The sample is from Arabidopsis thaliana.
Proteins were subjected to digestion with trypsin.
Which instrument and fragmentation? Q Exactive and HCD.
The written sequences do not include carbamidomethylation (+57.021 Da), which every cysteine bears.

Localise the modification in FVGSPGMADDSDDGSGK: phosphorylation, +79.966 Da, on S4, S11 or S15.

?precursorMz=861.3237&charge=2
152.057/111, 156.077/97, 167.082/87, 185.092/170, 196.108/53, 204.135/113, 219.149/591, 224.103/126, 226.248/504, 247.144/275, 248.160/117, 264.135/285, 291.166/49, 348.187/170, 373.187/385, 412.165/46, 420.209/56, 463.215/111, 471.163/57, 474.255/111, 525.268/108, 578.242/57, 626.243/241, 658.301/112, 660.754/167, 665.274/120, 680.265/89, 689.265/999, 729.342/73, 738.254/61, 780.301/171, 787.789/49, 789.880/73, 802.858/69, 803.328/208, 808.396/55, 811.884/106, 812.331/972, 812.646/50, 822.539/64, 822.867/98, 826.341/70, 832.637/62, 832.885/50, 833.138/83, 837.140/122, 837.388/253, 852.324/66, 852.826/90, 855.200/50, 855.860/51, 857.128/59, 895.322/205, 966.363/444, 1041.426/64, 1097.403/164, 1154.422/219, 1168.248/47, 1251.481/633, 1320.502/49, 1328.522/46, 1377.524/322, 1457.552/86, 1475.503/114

S4 accounts for y13(2+) at 626.243, y10 at 966.363 and y13 at 1251.481, which S11 cannot do. A modification at S4 accounts for y13(2+) at 626.243, y10 at 966.363 and y13 at 1251.481, whereas one at S15 does not. The position is S4, as in FVGS[Phospho]PGMADDSDDGSGK.

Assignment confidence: secure
Fragment assignments: 204.14 y2; 291.17 y3; 348.19 y4; 463.22 y5; 578.24 y6; 665.27 y7; 780.30 y8; 895.32 y9; 966.36 y10; 1097.40 y11; 1154.42 y12; 1251.48 y13; 626.24 y13(2+); 1475.50 y15; 738.25 y15(2+); 787.79 y16(2+); 247.14 b2; 471.16 b4; 1320.50 y14-H3PO4; 660.75 y14-H3PO4(2+); 1377.52 y15-H3PO4; 689.27 y15-H3PO4(2+); 373.19 b4-H3PO4; 658.30 b7-H3PO4; 729.34 b8-H3PO4; 219.15 a2; 812.33 prec-H3PO4(2+); 852.32 prec-H2O(2+); 852.83 prec-H2O(2+) iso1